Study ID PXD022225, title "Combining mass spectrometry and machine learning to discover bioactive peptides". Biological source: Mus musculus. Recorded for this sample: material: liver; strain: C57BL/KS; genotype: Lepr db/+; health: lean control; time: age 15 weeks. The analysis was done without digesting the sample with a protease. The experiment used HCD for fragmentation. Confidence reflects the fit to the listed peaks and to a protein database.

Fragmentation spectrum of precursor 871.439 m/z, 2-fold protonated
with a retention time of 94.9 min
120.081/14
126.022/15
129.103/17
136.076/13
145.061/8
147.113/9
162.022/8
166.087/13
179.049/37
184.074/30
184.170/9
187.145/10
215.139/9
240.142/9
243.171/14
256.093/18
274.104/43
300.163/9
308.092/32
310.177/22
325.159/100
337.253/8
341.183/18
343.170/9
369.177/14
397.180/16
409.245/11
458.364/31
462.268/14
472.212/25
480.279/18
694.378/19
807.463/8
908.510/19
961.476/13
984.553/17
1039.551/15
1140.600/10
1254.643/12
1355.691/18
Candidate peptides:
* GDTITNTMTLGDIVYK (confidence 99%)
Modifications: none | Calculated mass: 1740.8604 Da | Matched intensity: 35% | Bonds covered: 11 of 15 | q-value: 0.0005 | Protein: Fatty acid-binding protein, liver (Fabp1, P12710) | Location: 106-121 | Precursor neutral mass: 1740.863 Da | Stretches of unproven order: G1-T3, G11-I13
Peak annotations:
120.081/14 "none"
126.022/15 "none"
129.103/17 "y1-18"
136.076/13 "Imm-Y"
145.061/8 "a2"
147.113/9 "y1"
162.022/8 "none"
166.087/13 "none"
179.049/37 "none"
184.074/30 "none"
184.170/9 "none"
187.145/10 "none"
215.139/9 "none"
240.142/9 "none"
243.171/14 "none"
256.093/18 "b3-18"
274.104/43 "b3"
300.163/9 "none"
308.092/32 "none"
310.177/22 "y2"
325.159/100 "none"
337.253/8 "none"
341.183/18 "none"
343.170/9 "none"
369.177/14 "b4-18"
397.180/16 "none"
409.245/11 "y3"
458.364/31 "none"
462.268/14 "none"
472.212/25 "none"
480.279/18 "none"
694.378/19 "y6"
807.463/8 "y7"
908.510/19 "y8"
961.476/13 "none"
984.553/17 "none"
1039.551/15 "y9"
1140.600/10 "y10"
1254.643/12 "y11"
1355.691/18 "y12"